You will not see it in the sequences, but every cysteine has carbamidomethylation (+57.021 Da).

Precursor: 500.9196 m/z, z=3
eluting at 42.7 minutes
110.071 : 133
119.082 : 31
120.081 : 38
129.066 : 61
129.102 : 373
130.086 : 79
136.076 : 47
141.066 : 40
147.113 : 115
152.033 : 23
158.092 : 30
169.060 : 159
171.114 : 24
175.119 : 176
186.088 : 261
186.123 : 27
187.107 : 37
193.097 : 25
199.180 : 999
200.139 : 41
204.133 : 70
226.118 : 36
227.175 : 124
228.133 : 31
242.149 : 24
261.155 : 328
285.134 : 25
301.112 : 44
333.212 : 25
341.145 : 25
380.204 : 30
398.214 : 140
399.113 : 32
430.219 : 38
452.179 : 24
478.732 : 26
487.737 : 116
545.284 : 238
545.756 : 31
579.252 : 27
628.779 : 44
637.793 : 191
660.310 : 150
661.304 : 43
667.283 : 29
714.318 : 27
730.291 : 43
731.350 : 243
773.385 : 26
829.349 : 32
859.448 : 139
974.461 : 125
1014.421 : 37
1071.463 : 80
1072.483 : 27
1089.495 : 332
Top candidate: LIGQN(deam)DKADFHGGK [0.95]
Mods: deamidation on N5 | Calculated monoisotopic mass: 1499.7369 Da | Mass error: +0.1 ppm | Matched intensity: 81% | Measured neutral mass: 1499.737 Da | Residues the ladder does not order: G3-Q4
Interpreted peaks: 110.07 (Imm-H); 120.08 (Imm-F); 129.10 (y(1)-H2O+); 130.09 (y(1)-NH3+); 147.11 (y(1)+); 158.09 (int(GQ-CO)); 171.11 (int(IG)); 186.09 (int(GQ)); 186.12 (y(2)-H2O+); 187.11 (y(2)-NH3+); 199.18 (a(2)+); 200.14 (int(KA)); 204.13 (y(2)+); 227.18 (b(2)+); 261.16 (y(3)+); 285.13 (int(FH)); 301.11 (int(GQN(deam))); 380.20 (y(4)-H2O+); 398.21 (y(4)+); 430.22 (y(8)++); 478.73 (b(9)++); 487.74 (y(9)++); 545.28 (y(5)+); 628.78 (y(12)-H2O++); 637.79 (y(12)++); 660.31 (y(6)+); 714.32 (y(7)-NH3+); 731.35 (y(7)+); 859.45 (y(8)+); 974.46 (y(9)+); 1072.48 (y(10)-NH3+); 1089.50 (y(10)+)

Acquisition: The digest was prepared with trypsin. Recorded on Q Exactive Plus.